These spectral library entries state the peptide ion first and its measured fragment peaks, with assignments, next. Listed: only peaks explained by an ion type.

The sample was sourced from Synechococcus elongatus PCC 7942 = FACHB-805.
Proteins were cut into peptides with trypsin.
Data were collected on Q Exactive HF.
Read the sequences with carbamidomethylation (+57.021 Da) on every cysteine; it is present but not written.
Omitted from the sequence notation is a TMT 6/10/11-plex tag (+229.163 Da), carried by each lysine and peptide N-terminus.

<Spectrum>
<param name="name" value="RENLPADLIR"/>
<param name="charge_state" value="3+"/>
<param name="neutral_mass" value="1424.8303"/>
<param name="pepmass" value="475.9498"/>
<productMz>175.119 230.170 513.283 684.404 158.093 401.287 612.330 249.155 315.182 342.706 112.087 284.124 587.352 271.176 288.203</productMz>
<i>999 787 572 294 271 262 220 167 163 158 145 144 133 108 102</i>
<annotation>"y1" "tag ion" "b7^2" "y6" "y1-NH3" "y3" "b3-NH3" "b2-H2O^2" "b3^2" "y6^2" "imm(R-NH3)" "internal PAD" "y5" "y2-NH3" "y2"</annotation>
</Spectrum>
Reliability: near certain, 99%

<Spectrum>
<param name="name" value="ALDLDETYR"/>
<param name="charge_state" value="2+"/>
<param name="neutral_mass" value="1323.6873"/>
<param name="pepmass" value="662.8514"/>
<productMz>230.170 175.119 136.076 568.273 757.430 529.318 158.093 796.383 301.207 112.087 439.230 886.472 273.212 321.156</productMz>
<i>999 774 376 298 296 293 228 183 164 162 140 124 119 78</i>
<annotation>"tag ion" "y1" "imm(Y)" "y4" "b5" "b3" "y1-NH3" "y6" "b1" "imm(R-NH3)" "y3" "b6" "a1" "y2-NH3"</annotation>
</Spectrum>
Reliability: near certain, 99%

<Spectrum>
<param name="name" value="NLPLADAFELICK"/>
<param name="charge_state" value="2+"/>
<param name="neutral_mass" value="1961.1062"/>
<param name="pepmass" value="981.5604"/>
<productMz>344.213 230.170 457.297 429.302 376.276 536.307 1506.828 316.218 853.499 120.081 649.391 1109.624 397.208 1505.825 667.434 762.483</productMz>
<i>999 902 493 397 348 333 164 163 154 145 126 103 103 95 94 92</i>
<annotation>"b1" "tag ion" "b2" "a2" "y1" "y2" "y11 M+1" "a1" "b6" "imm(F)" "y3" "y7" "internal PLAD" "y11" "b4" "y4"</annotation>
</Spectrum>
Reliability: near certain, 99%

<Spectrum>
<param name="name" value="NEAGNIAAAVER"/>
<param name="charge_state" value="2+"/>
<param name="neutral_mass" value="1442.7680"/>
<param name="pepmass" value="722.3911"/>
<productMz>230.170 175.119 715.353 971.526 473.256 344.214 899.479 713.879 828.442 158.093 970.514 445.261 1041.553</productMz>
<i>999 832 375 244 224 170 148 143 141 136 130 117 109</i>
<annotation>"tag ion" "y1" "b5" "y10" "b2" "b1" "b7" "precursor-NH3^2" "b6" "y1-NH3" "b8" "a2" "b9"</annotation>
</Spectrum>
Reliability: near certain, 99%

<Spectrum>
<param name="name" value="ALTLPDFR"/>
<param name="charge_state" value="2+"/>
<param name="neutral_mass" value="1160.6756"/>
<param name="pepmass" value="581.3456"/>
<productMz>322.187 175.119 230.170 515.339 301.207 120.081 414.291 840.503 628.423 305.161 158.093 273.212 213.087 517.241 183.149 497.329 112.087 610.413 386.296 600.428 211.144 487.344</productMz>
<i>999 331 322 259 193 186 139 138 136 109 101 78 74 62 54 53 48 42 40 36 36 28</i>
<annotation>"y2" "y1" "tag ion" "b3" "b1" "imm(F)" "b2" "b6" "b4" "y2-NH3" "y1-NH3" "a1" "internal PD" "y4-NH3" "internal LP-CO" "b3-H2O" "imm(R-NH3)" "b4-H2O" "a2" "a4" "internal LP" "a3"</annotation>
</Spectrum>
Reliability: near certain, 99%

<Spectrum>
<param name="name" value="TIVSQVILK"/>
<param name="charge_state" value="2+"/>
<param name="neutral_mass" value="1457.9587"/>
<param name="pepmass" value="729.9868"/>
<productMz>230.170 331.218 444.302 376.276 758.461 489.360 543.370 857.530 602.444 916.603 970.613 303.223 416.307 701.512 630.402 1015.671 315.166 740.451 515.376 216.098 1083.698 1128.755 426.292 428.251 721.477 720.980 829.572 612.392 414.235</productMz>
<i>999 714 676 661 512 495 451 431 369 339 266 211 207 196 193 181 145 136 109 103 100 84 78 67 61 59 59 55 51</i>
<annotation>"tag ion" "b1" "b2" "y1" "b5" "y2" "b3" "b6" "y3" "y6" "b7" "a1" "a2" "y4" "b4" "y7" "internal VSQ" "b5-H2O" "a3" "internal SQ" "b8" "y8" "b2-H2O" "internal IVSQ" "precursor-NH3^2" "precursor-H2O^2" "y5" "b4-H2O" "internal VSQV"</annotation>
</Spectrum>
Reliability: near certain, 99%